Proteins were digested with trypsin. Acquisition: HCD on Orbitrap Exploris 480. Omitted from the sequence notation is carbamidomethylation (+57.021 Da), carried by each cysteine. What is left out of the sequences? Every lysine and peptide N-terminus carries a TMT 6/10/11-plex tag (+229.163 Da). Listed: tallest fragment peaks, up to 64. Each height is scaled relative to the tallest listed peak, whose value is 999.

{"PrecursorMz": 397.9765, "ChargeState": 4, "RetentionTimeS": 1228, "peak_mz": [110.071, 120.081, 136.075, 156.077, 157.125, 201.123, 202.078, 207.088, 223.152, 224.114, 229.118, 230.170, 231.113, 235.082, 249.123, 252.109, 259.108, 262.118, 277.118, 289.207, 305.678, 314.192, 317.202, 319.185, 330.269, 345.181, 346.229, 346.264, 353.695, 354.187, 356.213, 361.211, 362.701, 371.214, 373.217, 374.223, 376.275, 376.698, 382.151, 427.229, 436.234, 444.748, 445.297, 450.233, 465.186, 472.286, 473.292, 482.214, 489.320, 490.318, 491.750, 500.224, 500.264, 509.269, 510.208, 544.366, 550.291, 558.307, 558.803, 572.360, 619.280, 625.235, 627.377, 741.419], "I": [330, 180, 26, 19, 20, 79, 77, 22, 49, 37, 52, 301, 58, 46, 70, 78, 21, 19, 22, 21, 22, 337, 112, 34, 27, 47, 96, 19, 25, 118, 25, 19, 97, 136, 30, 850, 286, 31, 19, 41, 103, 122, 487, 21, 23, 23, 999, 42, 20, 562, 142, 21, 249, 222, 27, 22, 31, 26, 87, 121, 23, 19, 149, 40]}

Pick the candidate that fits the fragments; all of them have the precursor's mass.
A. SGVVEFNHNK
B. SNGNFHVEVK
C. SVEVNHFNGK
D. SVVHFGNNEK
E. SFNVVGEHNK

A. Matching the b and y ions to the spectrum gives 14 for A, 2 for B, 2 for C, 2 for D and 6 for E.

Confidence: very strong
Marked peaks:
b3	473.29
b2	374.22
y2	490.32
a3	445.30
y3^2+	314.19
Imm-H	110.07
cleaved tag	230.17
y1	376.28
y6-H2O^2+	500.26
y6^2+	509.27
Imm-F	120.08
y3	627.38
y4^2+	371.21
y5^2+	444.75
b4	572.36
b1	317.20
y5-NH3^2+	436.23
y4-NH3^2+	362.70
a2	346.23
y7^2+	558.80
internal VE-CO	201.12
internal NH	252.11
internal EF-CO	249.12
internal VE	229.12
y4	741.42
internal NH-CO	224.11
b8^2+	550.29
b2-H2O	356.21
a4	544.37
internal EF	277.12
y3-NH3^2+	305.68
a1	289.21
internal EF-H2O	259.11
internal FN	262.12